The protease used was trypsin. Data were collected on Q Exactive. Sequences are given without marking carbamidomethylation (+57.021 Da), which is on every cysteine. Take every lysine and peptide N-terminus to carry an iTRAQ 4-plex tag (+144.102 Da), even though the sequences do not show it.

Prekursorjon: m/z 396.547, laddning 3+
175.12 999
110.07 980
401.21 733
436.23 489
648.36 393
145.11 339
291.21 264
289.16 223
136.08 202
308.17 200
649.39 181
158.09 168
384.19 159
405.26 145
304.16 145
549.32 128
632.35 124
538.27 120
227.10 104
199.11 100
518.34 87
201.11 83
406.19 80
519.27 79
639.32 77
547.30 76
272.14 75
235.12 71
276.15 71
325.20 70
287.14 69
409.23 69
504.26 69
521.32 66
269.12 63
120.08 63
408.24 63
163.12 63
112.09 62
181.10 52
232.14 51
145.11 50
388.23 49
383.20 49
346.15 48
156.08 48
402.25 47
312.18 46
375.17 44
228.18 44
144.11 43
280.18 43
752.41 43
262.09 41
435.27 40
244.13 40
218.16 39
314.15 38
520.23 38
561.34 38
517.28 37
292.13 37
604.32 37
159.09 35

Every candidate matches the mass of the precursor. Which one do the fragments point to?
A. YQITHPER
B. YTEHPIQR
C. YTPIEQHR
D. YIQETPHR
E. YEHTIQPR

Selected: A, YQITHPER. The counts of b and y ions that match are 10 for A, 2 for B, 3 for C, 7 for D and 2 for E.

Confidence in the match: confident
Peak assignments: 110.07 imm(H) | 112.09 imm(R-NH3) | 136.08 imm(Y) | 145.11 intact tag | 158.09 y1-NH3 | 175.12 y1 | 199.11 internal PE-CO | 201.11 y3++ | 227.10 internal PE | 235.12 internal HP | 280.18 a1 | 287.14 y2-NH3 | 304.16 y2 | 308.17 b1 | 383.20 y3-H2O | 384.19 y3-NH3 | 401.21 y3 | 408.24 a2 | 436.23 b2 | 521.32 a3 | 538.27 y4 | 549.32 b3 | 632.35 b4-H2O | 639.32 y5 | 752.41 y6